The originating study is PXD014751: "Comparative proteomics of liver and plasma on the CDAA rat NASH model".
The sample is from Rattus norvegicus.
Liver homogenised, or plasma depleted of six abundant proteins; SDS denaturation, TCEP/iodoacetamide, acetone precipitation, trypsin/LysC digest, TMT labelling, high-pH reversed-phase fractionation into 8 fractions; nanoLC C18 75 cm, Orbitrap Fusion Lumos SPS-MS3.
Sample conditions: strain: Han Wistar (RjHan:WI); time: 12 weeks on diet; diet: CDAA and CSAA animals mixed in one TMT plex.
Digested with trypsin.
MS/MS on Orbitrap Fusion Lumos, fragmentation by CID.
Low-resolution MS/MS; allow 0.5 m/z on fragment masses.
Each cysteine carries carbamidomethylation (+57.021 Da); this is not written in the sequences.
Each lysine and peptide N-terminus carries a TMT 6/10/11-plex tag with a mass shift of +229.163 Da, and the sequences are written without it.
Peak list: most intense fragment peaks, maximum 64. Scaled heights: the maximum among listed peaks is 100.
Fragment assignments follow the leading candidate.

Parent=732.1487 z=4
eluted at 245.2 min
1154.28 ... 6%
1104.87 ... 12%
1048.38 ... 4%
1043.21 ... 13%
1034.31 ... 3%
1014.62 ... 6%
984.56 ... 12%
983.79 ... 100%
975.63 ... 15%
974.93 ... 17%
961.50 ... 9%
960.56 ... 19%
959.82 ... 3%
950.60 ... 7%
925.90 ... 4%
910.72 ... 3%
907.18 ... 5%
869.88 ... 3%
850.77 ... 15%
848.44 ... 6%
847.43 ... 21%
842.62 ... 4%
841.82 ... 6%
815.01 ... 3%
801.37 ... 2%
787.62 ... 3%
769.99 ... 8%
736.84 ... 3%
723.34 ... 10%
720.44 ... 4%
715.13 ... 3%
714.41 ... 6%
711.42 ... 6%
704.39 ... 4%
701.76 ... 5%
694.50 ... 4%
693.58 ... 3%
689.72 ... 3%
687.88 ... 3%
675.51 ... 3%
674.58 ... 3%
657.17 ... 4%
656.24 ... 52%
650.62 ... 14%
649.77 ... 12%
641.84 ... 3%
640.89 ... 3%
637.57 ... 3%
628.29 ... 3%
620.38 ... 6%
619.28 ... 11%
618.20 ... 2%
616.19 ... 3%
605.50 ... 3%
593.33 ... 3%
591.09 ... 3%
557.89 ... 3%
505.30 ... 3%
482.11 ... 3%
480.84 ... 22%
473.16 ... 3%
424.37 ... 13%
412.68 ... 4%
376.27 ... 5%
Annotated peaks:
  376.27 y1 +K
  505.30 y2 +E
  619.28 y3 +N
  983.79 y15++
  656.24 y15+++
  847.43 b5
  424.37 b5++
  960.56 b6 +I
  1104.87 b17++
  961.50 b6 M+1
Sequence: NFENLIPDAPELIHDFLVNEK
How sure: very strong
Formula: C129[13C]8H211N29[15N]2O39; Monoisotopic mass: 2924.5690 Da; Mass error: -1.1 ppm; Matched intensity: 45%; Bond coverage: 6 of 20; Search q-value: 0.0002; Source protein: Coatomer subunit beta (Copb1, P23514); Residues: 165-185; Observed mass: 2924.566 Da; Residues whose order the peaks leave open: N1-L5, P7-L17